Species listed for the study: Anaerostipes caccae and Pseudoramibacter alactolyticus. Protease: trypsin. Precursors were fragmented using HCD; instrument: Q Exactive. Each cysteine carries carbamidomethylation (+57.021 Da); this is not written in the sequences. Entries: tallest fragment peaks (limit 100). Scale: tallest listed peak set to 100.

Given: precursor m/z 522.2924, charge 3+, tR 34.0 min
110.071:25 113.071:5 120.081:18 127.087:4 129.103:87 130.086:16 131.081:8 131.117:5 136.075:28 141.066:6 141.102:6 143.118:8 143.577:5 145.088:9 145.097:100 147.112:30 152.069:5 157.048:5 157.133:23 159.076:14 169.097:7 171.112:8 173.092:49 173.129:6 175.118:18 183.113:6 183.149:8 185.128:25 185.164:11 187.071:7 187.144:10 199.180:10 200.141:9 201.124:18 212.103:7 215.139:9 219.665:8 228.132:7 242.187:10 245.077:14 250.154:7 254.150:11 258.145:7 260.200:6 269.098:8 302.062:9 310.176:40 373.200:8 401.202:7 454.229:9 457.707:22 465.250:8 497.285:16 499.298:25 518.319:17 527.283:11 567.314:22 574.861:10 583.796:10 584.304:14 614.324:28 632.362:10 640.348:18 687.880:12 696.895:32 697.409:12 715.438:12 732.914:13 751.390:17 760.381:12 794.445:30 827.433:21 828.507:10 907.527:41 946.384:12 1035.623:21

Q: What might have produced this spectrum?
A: TAEDIKINIGTVYK [0.99]

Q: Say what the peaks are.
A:
  129.103 y1-H2O
  130.086 y1-NH3
  136.075 imm. Y
  145.097 a2
  147.112 y1
  173.092 b2
  258.145 internal-GTV
  310.176 y2
  518.319 y9++
  567.314 y5
  574.861 y10++
  632.362 y11++
  687.880 y12-H2O++
  696.895 y12++
  794.445 y7
  907.527 y8
  1035.623 y9

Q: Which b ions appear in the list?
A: b2.

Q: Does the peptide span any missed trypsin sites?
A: Cleavage did not occur after K6; the total is 1.